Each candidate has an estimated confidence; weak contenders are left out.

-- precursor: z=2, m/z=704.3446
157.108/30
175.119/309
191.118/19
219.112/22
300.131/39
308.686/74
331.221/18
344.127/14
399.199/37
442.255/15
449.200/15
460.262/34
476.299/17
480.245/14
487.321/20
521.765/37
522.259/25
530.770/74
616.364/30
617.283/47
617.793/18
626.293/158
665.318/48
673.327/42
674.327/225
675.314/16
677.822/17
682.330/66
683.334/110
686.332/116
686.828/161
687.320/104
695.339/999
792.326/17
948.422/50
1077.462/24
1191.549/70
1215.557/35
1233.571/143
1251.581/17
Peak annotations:
| m/z | ion |
|---|---|
| 175.119 | y1 |
| 331.221 | y2 |
| 487.321 | y3 |
| 616.364 | y4 |
| 480.245 | y7^2 |
| 530.770 | y8^2 |
| 219.112 | b2 |
| 449.200 | b4 |
| 792.326 | b7 |
| 1077.462 | b9 |
| 1233.571 | b10 |
| 617.283 | b10^2 |
| 157.108 | y1-H2O |
| 521.765 | y8-H2O^2 |
| 522.259 | y8-NH3^2 |
| 1215.557 | b10-H2O |
| 191.118 | a2 |
| 695.339 | precursor-H2O^2 |
| 344.127 | internal PMD |
| 442.255 | internal ERR |
First choice: AFETPMDERRR (prob. 95%) / RAFETPMDERR (prob. 5%)
The fragments do not clearly separate these candidates.
Calculated mass: 1406.6725 Da
Intensity explained: 57%
Backbone bonds with an ion: 7 of 10
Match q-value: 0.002
Taxon: Akkermansia muciniphila
Observed mass: 1406.675 Da

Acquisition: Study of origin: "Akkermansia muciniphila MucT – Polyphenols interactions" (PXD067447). Material from Akkermansia muciniphila ATCC BAA-835 was analysed. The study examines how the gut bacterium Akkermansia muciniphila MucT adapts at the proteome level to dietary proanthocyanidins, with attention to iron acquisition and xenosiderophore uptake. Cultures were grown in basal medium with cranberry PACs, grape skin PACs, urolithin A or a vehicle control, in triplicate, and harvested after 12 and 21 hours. The sample: strain: MucT (ATCC BAA-835); material: cells; medium: basal medium; treatment: vehicle control; time: 12 h. Enzyme: trypsin. Fragmentation was carried out by HCD, with Orbitrap Exploris 480 as the instrument.